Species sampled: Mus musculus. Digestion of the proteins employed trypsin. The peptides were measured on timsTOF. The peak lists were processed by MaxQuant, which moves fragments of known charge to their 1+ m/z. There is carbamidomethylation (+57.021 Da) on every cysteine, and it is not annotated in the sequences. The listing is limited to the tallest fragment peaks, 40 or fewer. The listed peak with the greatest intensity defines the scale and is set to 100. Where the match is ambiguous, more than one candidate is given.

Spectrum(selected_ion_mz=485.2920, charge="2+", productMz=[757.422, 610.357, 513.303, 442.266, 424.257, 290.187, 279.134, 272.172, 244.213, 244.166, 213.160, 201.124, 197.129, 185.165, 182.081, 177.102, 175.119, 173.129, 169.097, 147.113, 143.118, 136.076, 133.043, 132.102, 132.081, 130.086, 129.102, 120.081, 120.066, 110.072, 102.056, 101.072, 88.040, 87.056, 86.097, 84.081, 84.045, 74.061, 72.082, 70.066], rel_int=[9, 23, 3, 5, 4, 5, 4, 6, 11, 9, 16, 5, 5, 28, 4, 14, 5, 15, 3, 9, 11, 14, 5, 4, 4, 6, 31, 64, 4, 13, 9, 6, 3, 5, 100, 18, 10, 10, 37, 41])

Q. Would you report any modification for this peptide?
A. No, there is none to report.

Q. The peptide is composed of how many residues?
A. The peptide is 9 residues long.

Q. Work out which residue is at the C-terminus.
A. Lysine (K).

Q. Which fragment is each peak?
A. 70.066 = P immonium | 72.082 = V immonium | 74.061 = T immonium | 84.081 = K-NH3 immonium | 86.097 = L/I immonium | 120.081 = F immonium | 129.102 = y1-H2O | 130.086 = y1-NH3 | 147.113 = y1 | 169.097 = internal PA | 185.165 = a2 | 213.160 = b2 | 244.166 = y2 | 424.257 = y4-H2O | 442.266 = y4 | 513.303 = y5 | 610.357 = y6 | 757.422 = y7

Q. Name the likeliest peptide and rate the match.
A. VIFPAPTPK
ID confidence: 99%

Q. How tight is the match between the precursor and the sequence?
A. The calculated m/z is 485.2920, so the error is -0.1 ppm.

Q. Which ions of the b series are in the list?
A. b2.

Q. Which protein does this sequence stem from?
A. NAD(P) transhydrogenase, mitochondrial (Nnt, Q61941), residues 434 to 442.

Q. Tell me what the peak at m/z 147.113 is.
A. Peak m/z 147.113 -> y1: the last residue (K), charge 1+.